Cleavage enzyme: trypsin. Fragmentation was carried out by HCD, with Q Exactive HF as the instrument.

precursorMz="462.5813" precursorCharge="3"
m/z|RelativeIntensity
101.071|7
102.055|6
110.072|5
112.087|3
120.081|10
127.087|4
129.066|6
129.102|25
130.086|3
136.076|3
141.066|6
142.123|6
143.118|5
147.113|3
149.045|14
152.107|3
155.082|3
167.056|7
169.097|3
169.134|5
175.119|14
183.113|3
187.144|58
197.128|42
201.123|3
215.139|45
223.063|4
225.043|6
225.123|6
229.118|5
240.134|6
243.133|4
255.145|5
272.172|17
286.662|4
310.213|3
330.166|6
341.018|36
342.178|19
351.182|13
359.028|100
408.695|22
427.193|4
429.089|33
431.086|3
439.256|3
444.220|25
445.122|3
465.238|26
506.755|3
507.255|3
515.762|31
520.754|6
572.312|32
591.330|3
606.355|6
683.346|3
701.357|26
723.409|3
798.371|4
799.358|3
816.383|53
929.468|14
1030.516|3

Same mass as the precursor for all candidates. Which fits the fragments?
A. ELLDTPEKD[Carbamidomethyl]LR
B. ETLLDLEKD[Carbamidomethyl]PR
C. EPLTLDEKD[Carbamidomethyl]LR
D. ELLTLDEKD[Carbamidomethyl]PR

Candidate D: ELLTLDEKD[Carbamidomethyl]PR.

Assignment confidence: high, 90%
Fragment annotation: 816.383 y6, 215.139 a2, 572.312 y4, 515.762 y8++, 465.238 y7++, 701.357 y5, 444.220 y3, 408.695 y6++, 342.178 y5-H2O++, 272.172 y2, 175.119 y1, 929.468 y7, 351.182 y5++, 225.123 b2-H2O, 102.055 a1, 330.166 internal TLD, 255.145 y2-NH3, 229.118 internal LD, 243.133 b2, 286.662 y4++, 427.193 y3-NH3, 798.371 y6-H2O, 1030.516 y8, 507.255 y8-H2O++ M+1, 506.755 y8-H2O++, 683.346 y5-H2O, 201.123 internal LD-CO, 799.358 y6-NH3, 439.256 b4-H2O, 112.087 imm R-NH3